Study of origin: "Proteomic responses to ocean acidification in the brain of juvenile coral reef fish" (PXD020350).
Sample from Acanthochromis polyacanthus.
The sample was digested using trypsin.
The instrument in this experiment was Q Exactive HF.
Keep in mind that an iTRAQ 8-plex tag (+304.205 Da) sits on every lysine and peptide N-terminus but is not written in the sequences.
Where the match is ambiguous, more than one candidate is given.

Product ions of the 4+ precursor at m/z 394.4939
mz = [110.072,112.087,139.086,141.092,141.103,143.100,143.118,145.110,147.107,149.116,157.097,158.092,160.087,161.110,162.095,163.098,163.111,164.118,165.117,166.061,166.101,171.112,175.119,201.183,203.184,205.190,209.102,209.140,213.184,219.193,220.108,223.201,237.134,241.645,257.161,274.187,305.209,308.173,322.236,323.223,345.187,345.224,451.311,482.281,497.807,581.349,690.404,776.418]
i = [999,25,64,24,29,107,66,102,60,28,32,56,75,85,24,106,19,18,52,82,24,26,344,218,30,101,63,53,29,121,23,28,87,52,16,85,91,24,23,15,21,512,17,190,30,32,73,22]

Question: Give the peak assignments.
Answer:
immonium H 110.072
y(3) 345.224
y(1) 175.119
y(4) 482.281
tag ion 305.209
int(VH) 237.134
y(2) 274.187
int(AV-CO) 143.118
int(HA) 209.102
y(1)-NH3 158.092
int(VH-CO) 209.140
y(4)^2 241.645
y(5) 581.349
b(4)^2 497.807
int(AV) 171.112
immonium R-NH3 112.087
int(VHA) 308.173
y(2)-NH3 257.161

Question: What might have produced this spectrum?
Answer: KAADVHAVR
ID confidence: 99%

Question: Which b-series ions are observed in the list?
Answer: b4.

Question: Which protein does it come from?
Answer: Pyruvate kinase (A0A3Q1FHT2), residues 248 to 256 (not unique: other genes encoding it, 1).

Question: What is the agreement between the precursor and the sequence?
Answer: Error -3.1 ppm vs. calculated m/z 394.4951.

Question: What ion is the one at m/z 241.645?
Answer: mz=241.645; ion=y(4)^2; description=the last 4 residues (HAVR), charge 2+